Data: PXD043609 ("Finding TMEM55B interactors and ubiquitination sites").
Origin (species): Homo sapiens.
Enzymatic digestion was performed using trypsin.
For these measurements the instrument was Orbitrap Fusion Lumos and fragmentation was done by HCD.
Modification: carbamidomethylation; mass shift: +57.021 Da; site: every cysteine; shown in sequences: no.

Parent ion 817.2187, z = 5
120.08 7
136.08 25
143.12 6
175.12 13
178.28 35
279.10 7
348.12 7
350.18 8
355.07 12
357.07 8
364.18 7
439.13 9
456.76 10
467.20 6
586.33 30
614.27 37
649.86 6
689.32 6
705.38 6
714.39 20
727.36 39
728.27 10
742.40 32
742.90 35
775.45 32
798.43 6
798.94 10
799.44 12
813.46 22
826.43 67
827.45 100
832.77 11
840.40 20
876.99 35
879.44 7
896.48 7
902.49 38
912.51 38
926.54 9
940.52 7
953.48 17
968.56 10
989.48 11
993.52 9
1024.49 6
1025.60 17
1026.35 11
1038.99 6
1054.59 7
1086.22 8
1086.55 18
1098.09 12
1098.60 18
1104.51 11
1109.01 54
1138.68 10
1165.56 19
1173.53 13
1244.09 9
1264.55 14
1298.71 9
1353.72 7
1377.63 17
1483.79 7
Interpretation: MRPNDIVYDCLPLYHSAGNIVGIGQCLLHGMTVVIR (0.99)
PTMs: only the fixed ones; Formula: C179H289N51O50S4; Monoisotopic mass: 4081.0522 Da; Bonds covered: 20 of 35; Source protein: Long-chain fatty acid transport protein 4 (SLC27A4, Q6P1M0); Protein positions: 276-311; Species: Homo sapiens
Ions assigned:
y1	175.12
y7	775.45
y8	912.51
y8^2	456.76
y9	1025.60
y10	1138.68
y11	1298.71
y11^2	649.86
y13	1483.79
y13^2	742.40
y14^2	798.94
y15^2	827.45
y16^2	876.99
y20^2	1054.59
y21^2	1098.09
y25^3	902.49
y27^3	993.52
y29^3	1086.22
b5	614.27
b6	727.36
b6^2	364.18
b7	826.43
b8	989.48
b9	1104.51
b10	1264.55
b11	1377.63
b11^2	689.32
b19^2	1109.01
b20^2	1165.56
y12-17^2	705.38
a7	798.43
internal YD	279.10
internal YDC	439.13
Y immonium	136.08
y13^2 isotope	742.90
y14^2 isotope	799.44
y29^3 isotope	1086.55
y21^2 isotope	1098.60